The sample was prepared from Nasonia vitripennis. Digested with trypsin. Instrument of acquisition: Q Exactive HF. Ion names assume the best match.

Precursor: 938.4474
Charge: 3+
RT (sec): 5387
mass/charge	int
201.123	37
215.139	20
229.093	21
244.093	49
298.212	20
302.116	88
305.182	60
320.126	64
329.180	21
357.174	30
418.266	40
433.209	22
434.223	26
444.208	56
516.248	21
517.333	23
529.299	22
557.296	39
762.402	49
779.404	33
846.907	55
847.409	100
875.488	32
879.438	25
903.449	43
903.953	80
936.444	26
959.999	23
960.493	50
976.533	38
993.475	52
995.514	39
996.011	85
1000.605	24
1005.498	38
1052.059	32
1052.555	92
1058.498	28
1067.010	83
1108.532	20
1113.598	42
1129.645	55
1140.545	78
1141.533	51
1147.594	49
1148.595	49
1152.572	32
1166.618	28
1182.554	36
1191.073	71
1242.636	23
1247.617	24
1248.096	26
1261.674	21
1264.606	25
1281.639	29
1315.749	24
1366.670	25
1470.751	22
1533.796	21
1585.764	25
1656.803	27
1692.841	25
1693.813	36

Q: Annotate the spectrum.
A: b3-H2O = 302.116 | y19 2+ = 1067.010 | y20 2+ = 1140.545 | y21 2+ = 1191.073 | b3 = 320.126 | y3 = 305.182 | y18 2+ = 993.475 | y7 = 762.402 | y10 = 1113.598 | y10 2+ = 557.296 | y9 = 976.533 | y21-NH3 2+ = 1182.554 | y8 = 875.488 | y19-NH3 2+ = 1058.498 | y15 = 1656.803 | y17 2+ = 936.444 | y4 = 434.223 | y16 2+ = 879.438 | y14 = 1585.764 | y22 2+ = 1247.617 | y11 = 1242.636 | y5-H2O = 529.299 | b4 = 433.209 | y13 = 1470.751 | int NN = 229.093 | int ITN = 329.180 | b5-H2O = 516.248 | int LT = 215.139

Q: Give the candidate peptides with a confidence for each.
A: TSMLTFFNNTADDLEHTITNLETGK, 99%
Another precursor seems to contribute: LASIHADAPEFVDMSVEQEILVTGIK, 3+, precursor 938.15. Ions: y4 = 418.266 | y5 = 517.333 | b8 = 779.404 | y9 = 1000.605 | b10 = 1005.498 | y10 = 1129.645 | b11 = 1152.572 | y12 = 1315.749 | b13 = 1366.670